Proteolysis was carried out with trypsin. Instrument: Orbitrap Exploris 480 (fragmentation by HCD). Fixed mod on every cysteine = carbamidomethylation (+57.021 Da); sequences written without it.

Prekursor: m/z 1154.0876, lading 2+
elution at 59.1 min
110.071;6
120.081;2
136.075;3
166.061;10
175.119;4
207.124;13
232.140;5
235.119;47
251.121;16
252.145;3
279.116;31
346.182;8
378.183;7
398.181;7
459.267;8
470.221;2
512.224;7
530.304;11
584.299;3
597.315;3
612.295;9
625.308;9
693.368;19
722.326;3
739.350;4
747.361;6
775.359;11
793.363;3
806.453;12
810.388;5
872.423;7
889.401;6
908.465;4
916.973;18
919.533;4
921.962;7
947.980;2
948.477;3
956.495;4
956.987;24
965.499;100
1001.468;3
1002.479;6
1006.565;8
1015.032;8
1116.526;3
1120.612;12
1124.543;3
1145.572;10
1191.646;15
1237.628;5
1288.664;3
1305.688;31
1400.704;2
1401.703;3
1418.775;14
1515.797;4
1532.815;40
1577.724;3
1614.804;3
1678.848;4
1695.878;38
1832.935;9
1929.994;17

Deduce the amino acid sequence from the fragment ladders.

Precursor at m/z 1154.0876 and 2+, hence neutral mass 2306.161 Da.

y series, C-terminal residue first, counted from water plus a proton (19.018):
y1 175.119: +156.101 = R
y2 232.140: +57.021 = G
y3 346.182: +114.042 = N
y4 459.267: +113.085 = L/I
y5 530.304: +71.037 = A
y6 693.368: +163.064 = Y
y7 806.453: +113.085 = L/I
y8 919.533: +113.080 = L/I
y9 1006.565: +87.032 = S
y10 1120.612: +114.047 = N
y11 1191.646: +71.034 = A
y12 1305.688: +114.042 = N
y13 1418.775: +113.087 = L/I
y14 1532.815: +114.040 = N
y15 1695.878: +163.063 = Y
y16 1832.935: +137.057 = H
y17 1929.994: +97.059 = P
Difference between MH+ and the last y ion: 377.17 = an open gap

b series, N-terminal residue first, counted from a proton (1.007):
b2 279.116: +278.109 = possibly D + Y, or F + M (order not shown)
b3 378.183: +99.067 = V
b5 612.295: +234.112 = possibly A + Y, or F + S, or H + P (order not shown)
b6 775.359: +163.064 = Y
b7 889.401: +114.042 = N
b8 1002.479: +113.078 = L/I
b9 1116.526: +114.047 = N
b? 1614.804: +498.278 = an open gap

These steps get as far as <278.109>VPHYNLNANSLLYALNGR, leaving the gaps open. L is written for L/I.

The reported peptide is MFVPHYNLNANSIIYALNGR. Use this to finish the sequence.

MF weighs 278.109, for the gap of 278.109.
Calculated mass 2306.163 Da; observed 2306.161 Da.

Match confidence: 99%
Ions assigned: {"y1": 175.119, "y2": 232.140, "y3": 346.182, "y4": 459.267, "y5": 530.304, "y6": 693.368, "y7": 806.453, "y8": 919.533, "y9": 1006.565, "y10": 1120.612, "y11": 1191.646, "y12": 1305.688, "y13": 1418.775, "y14": 1532.815, "y15": 1695.878, "y16": 1832.935, "y16++": 916.973, "y17": 1929.994, "y17++": 965.499, "y18++": 1015.032, "b2": 279.116, "b3": 378.183, "b5": 612.295, "b6": 775.359, "b7": 889.401, "b8": 1002.479, "b9": 1116.526, "b14": 1614.804, "y12-NH3": 1288.664, "y14-NH3": 1515.797, "y15-NH3": 1678.848, "y16-NH3++": 908.465, "y17-H2O++": 956.495, "y17-NH3++": 956.987, "a2": 251.121, "a5": 584.299, "a6": 747.361, "p-NH3++": 1145.572, "PH-CO internal": 207.124, "PH internal": 235.119, "PHY internal": 398.181, "PHYN internal": 512.224, "PHYNL internal": 625.308, "PHYNLN internal": 739.350, "imm. H": 110.071, "imm. F": 120.081, "imm. Y": 136.075}